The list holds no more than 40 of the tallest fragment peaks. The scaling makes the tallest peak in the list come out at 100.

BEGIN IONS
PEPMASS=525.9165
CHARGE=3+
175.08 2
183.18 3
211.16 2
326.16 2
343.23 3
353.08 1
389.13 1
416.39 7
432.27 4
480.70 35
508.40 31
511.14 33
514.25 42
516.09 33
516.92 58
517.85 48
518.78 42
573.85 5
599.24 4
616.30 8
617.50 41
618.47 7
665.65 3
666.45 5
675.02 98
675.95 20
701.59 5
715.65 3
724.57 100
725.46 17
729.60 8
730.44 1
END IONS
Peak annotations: 175.08 y_1; 211.16 b_2-NH3; 326.16 b_3-NH3; 343.23 b_3; 416.39 y_6^2+; 432.27 y_3; 480.70 y_7^2+; 508.40 b_9^2+; 573.85 y_9^2+; 599.24 b_6-NH3; 616.30 b_6; 617.50 y_10^2+; 675.02 y_11^2+; 701.59 b_12^2+; 724.57 y_12^2+
Proposed sequence: KVDSGEERNEQER
Confidence: 0.99
Formula: C61H102N22O27 | Precursor mass error: -0.5 ppm | Share of listed intensity explained: 52% | Backbone bonds with an ion: 9 of 12 | Protein match: SWI/SNF complex subunit SWI3 (SWI3, P32591) | Organism: Saccharomyces cerevisiae | Neutral mass: 1574.728 Da

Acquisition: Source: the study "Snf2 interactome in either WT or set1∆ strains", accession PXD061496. The biological source of the sample is Saccharomyces cerevisiae. Experimental condition: material: Snf2-GFP affinity purification; extract: GFP nanobody pull-down, in-gel trypsin digest. The digest was prepared with trypsin. Mass spectrometer: Orbitrap Fusion. MS2 resolution: low (0.5 m/z tolerance).